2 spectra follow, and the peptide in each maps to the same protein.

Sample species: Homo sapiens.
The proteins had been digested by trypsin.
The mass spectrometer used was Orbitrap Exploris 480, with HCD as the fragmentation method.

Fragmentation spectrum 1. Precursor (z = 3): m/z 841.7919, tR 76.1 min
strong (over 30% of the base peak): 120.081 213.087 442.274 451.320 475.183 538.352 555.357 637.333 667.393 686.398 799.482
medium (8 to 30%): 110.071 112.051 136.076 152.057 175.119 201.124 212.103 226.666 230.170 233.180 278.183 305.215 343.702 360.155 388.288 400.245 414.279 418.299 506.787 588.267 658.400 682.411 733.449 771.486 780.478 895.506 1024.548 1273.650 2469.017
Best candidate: (tmtpro)-HLMLPDFDLLEDIESK(tmtpro), 99%
Interpreted peaks: 110.071 (H immonium) | 120.081 (F immonium) | 213.087 (int PD) | 278.183 (b2²⁺) | 305.215 (tag ion) | 343.702 (b3²⁺) | 360.155 (int PDF) | 400.245 (b4²⁺) | 414.279 (a1) | 442.274 (b1) | 451.320 (y1) | 475.183 (int PDFD) | 538.352 (y2) | 555.357 (b2) | 588.267 (int PDFDL) | 637.333 (b8²⁺) | 658.400 (a3) | 667.393 (y3) | 686.398 (b3) | 771.486 (a4) | 780.478 (y4) | 799.482 (b4) | 895.506 (y5) | 1024.548 (y6) | 1273.650 (b8)

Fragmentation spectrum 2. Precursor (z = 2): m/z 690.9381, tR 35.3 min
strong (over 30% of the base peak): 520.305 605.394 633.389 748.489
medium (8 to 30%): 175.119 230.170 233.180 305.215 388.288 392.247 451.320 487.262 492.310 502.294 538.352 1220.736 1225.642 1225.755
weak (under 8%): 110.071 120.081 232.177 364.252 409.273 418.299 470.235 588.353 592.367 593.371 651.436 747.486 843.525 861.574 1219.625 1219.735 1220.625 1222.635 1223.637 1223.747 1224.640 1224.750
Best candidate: (tmtpro)-SQIPLSK(tmtpro), 99%
Interpreted peaks: 305.215 (tag ion) | 364.252 (a1) | 392.247 (b1) | 451.320 (y1) | 492.310 (a2) | 502.294 (b2-H2O) | 520.305 (b2) | 538.352 (y2) | 605.394 (a3) | 633.389 (b3) | 651.436 (y3) | 748.489 (y4) | 843.525 (b5) | 861.574 (y5)

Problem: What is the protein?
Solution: X-ray repair cross-complementing protein 5 (XRCC5, P13010).

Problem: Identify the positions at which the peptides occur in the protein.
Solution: HLMLPDFDLLEDIESK (82-97), SQIPLSK (526-532).

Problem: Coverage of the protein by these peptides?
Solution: 23 out of 732 residues (3%).